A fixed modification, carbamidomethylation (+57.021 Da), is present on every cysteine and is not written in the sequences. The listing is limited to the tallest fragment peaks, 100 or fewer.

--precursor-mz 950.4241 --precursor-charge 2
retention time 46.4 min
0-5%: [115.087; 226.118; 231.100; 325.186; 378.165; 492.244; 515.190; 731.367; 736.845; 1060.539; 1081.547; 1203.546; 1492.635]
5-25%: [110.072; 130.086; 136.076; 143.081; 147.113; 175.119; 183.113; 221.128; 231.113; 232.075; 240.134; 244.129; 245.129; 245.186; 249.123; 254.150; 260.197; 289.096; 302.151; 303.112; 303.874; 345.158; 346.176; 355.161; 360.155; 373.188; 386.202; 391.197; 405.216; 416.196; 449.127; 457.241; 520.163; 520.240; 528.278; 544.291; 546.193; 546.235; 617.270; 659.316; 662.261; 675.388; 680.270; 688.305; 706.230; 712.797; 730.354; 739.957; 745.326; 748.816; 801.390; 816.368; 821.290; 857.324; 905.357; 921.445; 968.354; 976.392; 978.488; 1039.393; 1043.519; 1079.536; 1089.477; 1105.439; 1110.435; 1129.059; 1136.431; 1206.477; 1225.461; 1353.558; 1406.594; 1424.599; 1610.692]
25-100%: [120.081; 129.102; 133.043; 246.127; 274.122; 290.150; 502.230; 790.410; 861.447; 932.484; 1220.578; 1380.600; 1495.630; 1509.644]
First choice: AAFTECCQAADKAACLL (confidence 99%)
Modifications: only the fixed ones
Chemical formula: C78H126N22O27S3
Monoisotopic mass: 1898.8325 Da
Precursor error: +0.6 ppm
Matched intensity: 66%
Backbone bonds with an ion: 14 of 16
Source protein: Albumin (ALB, P02768)
Residues: 187-203
Species: Homo sapiens
Fragment assignments:
115.087 a2
120.081 imm. F
133.043 imm. C(cam)
143.081 b2
221.128 internal-FT-CO
231.113 internal-FT-H2O
232.075 internal-AC
244.129 internal-DK
245.186 y2
246.127 internal-CL-CO
249.123 internal-FT
274.122 internal-CL
289.096 internal-CQ
290.150 b3
303.112 internal-AAC
345.158 internal-ACL
360.155 internal-FTE-H2O
373.188 b4-H2O
378.165 internal-FTE
386.202 internal-AADK
391.197 b4
405.216 y3
416.196 internal-AACL
449.127 internal-CCQ
492.244 a5
502.230 b5-H2O
520.163 internal-CCQA
520.240 b5
662.261 b6-H2O
675.388 y6
680.270 b6
712.797 b13 2+
790.410 y7
861.447 y8
932.484 y9
968.354 b8
1039.393 b9
1043.519 y10-NH3
1060.539 y10
1110.435 b10
1203.546 y11-NH3
1220.578 y11
1225.461 b11
1353.558 b12
1380.600 y12
1406.594 b13-H2O
1424.599 b13
1492.635 y13-NH3
1495.630 b14
1509.644 y13
1610.692 y14

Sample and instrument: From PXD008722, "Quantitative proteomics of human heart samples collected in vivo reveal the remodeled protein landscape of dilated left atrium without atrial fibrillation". The sample under study is from Homo sapiens. Conditions of this sample: material: right atrium biopsy; clinical group: mitral valve regurgitation; fraction: 8. Proteolysis was carried out with trypsin. Instrument = Q Exactive; fragmentation = HCD.